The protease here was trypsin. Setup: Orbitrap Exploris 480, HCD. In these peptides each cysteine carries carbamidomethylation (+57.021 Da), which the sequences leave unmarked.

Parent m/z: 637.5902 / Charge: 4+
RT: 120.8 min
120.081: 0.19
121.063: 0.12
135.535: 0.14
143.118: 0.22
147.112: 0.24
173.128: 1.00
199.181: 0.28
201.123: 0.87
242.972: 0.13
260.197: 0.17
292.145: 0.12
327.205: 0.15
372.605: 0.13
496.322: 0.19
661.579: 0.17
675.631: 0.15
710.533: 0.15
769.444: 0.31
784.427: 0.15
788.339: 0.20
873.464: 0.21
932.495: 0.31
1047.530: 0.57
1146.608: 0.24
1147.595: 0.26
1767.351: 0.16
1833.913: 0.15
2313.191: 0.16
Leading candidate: SLISSATAAALLSSGAVDYCLHVLK
How sure: 90%
Other contenders: none
Modified residues: only the fixed ones | Elemental formula: C112H187N29O36S | Error: -3.8 ppm | Share of listed intensity explained: 60% | Peptide ends: one end was not made by the enzyme
Peak labels:
147.112 y1
173.128 a2
201.123 b2
260.197 y2
496.322 y4
769.444 y6
784.427 b9-H2O
873.464 b10
932.495 y7
1047.530 y8
1146.608 y9